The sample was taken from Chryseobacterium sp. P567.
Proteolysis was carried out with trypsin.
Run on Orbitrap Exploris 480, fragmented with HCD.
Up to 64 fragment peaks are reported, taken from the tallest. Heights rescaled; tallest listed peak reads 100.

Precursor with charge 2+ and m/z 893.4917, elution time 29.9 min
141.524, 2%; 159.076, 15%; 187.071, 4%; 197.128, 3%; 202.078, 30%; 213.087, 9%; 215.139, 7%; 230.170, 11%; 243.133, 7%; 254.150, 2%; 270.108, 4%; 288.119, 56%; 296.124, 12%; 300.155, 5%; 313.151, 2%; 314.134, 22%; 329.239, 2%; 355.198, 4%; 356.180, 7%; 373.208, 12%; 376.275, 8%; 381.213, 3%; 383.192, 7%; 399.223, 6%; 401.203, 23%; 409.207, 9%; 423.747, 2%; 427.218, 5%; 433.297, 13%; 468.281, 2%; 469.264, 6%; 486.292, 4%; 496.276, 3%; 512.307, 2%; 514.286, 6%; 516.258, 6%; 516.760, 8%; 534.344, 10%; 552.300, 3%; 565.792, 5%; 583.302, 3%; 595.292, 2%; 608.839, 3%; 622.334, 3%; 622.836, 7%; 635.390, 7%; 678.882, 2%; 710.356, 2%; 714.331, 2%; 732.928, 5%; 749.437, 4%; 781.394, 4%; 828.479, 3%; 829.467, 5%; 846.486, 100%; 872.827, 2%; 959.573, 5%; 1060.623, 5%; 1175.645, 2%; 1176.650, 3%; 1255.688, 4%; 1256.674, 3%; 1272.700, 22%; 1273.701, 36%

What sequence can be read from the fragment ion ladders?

The precursor's neutral mass is 1784.969 Da, given m/z 893.4917 and charge 2+.

The y-ion series, read from the C-terminus, with a start of 19.018 (water plus a proton):
y1 376.275: +357.257 = K(+229.16)
y2 433.297: +57.022 = G
y3 534.344: +101.047 = T
y4 635.390: +101.046 = T
y5 749.437: +114.047 = N
y6 846.486: +97.049 = P
y7 959.573: +113.087 = L/I
y8 1060.623: +101.050 = T
y9 1175.645: +115.022 = D
y10 1272.700: +97.055 = P
Final y -> MH+: 513.28 = an unassigned stretch

Starting from a proton (1.007), the b series reads from the N-terminus:
b2 159.076: +158.069 = maybe A + S, or G + T; order not shown
b3 288.119: +129.043 = E
b4 401.203: +113.084 = L/I
b5 514.286: +113.083 = L/I

Sequence with mass gaps: (158.069 Da)ELLPDTLPNTTGK[+229.1629]. Mass does not tell L from I, so L stands for either.

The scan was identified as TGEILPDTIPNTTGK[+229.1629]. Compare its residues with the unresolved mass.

158.069: TG, 158.069 by calculation
Peptide mass: 1784.972 Da (calculated).

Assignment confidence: 0.99
Interpreted peaks: 159.076 [b(2)] | 187.071 [int GE] | 197.128 [int TI-H2O] | 213.087 [int PD] | 215.139 [int TI] | 230.170 [whole tag] | 243.133 [int EI] | 270.108 [b(3)-H2O] | 288.119 [b(3)] | 296.124 [int PDT-H2O] | 300.155 [int GEI] | 313.151 [int PNT] | 314.134 [int PDT] | 373.208 [a(4)] | 376.275 [y(1)] | 383.192 [b(4)-H2O] | 401.203 [b(4)] | 427.218 [int LPDT] | 433.297 [y(2)] | 486.292 [a(5)] | 496.276 [b(5)-H2O] | 514.286 [b(5)] | 534.344 [y(3)] | 635.390 [y(4)] | 749.437 [y(5)] | 828.479 [y(6)-H2O] | 829.467 [y(6)-NH3] | 846.486 [y(6)] | 959.573 [y(7)] | 1060.623 [y(8)] | 1175.645 [y(9)] | 1176.650 [y(9) 13C] | 1272.700 [y(10)]